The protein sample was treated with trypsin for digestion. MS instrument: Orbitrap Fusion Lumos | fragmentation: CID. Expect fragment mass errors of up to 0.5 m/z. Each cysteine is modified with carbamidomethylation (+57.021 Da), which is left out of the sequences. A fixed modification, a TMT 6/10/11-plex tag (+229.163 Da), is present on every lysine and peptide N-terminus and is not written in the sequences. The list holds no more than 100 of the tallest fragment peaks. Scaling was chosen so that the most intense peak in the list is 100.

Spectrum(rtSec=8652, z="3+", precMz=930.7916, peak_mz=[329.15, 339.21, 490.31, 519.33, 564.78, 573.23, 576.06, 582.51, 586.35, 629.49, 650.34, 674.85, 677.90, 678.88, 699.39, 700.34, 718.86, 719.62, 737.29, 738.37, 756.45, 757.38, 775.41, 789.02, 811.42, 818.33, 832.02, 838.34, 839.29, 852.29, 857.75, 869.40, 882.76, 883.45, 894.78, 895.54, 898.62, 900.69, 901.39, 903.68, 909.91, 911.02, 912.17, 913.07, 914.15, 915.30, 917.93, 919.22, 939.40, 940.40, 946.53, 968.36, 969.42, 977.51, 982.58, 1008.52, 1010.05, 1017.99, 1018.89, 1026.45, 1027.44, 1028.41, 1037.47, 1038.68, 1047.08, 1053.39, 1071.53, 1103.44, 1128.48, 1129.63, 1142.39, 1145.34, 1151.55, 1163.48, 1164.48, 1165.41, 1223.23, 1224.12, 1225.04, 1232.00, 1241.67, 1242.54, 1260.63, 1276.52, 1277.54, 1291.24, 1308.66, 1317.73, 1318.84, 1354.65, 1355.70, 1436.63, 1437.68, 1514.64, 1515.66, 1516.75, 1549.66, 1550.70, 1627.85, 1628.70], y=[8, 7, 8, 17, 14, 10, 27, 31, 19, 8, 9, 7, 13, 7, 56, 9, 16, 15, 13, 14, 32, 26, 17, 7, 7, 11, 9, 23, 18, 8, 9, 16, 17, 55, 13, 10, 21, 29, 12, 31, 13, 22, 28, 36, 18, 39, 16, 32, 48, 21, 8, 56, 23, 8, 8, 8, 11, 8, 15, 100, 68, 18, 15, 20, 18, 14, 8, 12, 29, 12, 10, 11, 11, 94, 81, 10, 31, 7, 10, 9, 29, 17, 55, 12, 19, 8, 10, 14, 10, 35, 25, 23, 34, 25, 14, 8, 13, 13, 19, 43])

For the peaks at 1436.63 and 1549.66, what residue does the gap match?
A difference of 113.03 is observed; it matches leucine or isoleucine (L/I), residue mass 113.08.

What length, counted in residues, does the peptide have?
22 residues.

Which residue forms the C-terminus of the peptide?
Residue: arginine (R).

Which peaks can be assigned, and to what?
y4 = 490.31 | y5 +C = 650.34 | y6 +S = 737.29 | y7 +T = 838.34 | y8 +T = 939.40 | y9 +S = 1026.45 | y10 +H = 1163.48 | y10++ = 582.51 | y11 +I = 1276.52 | y12 +C = 1436.63 | y12++ = 718.86 | y13 +L = 1549.66 | y13++ = 775.41 | y14++ +I = 832.02 | y15++ +C = 912.17 | y17++ +PD = 1017.99 | y19++ +LG = 1103.44 | y21++ +QE = 1232.00 | b1 +V = 329.15 | b3 +QE = 586.35 | b4 +L = 699.39 | b5 +G = 756.45 | b8 +PDC = 1128.48 | b9 +I = 1241.67 | b10 +L = 1354.65 | b11 +C = 1514.64 | b12 +I = 1627.85 | b13++ +H = 883.45 | b17++ = 1071.53 | b19++ +CF = 1225.04 | b21++ +AP = 1308.66 | b5-H2O = 738.37 | b4 iso1 = 700.34 | y8 iso1 = 940.40 | b8 iso1 = 1129.63 | y10 iso1 = 1164.48 | b9 iso1 = 1242.54 | b10 iso1 = 1355.70 | b11 iso1 = 1515.66 | y13 iso1 = 1550.70

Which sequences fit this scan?
VQELGPDCILCIHSTTSCFAPR (confidence 99%)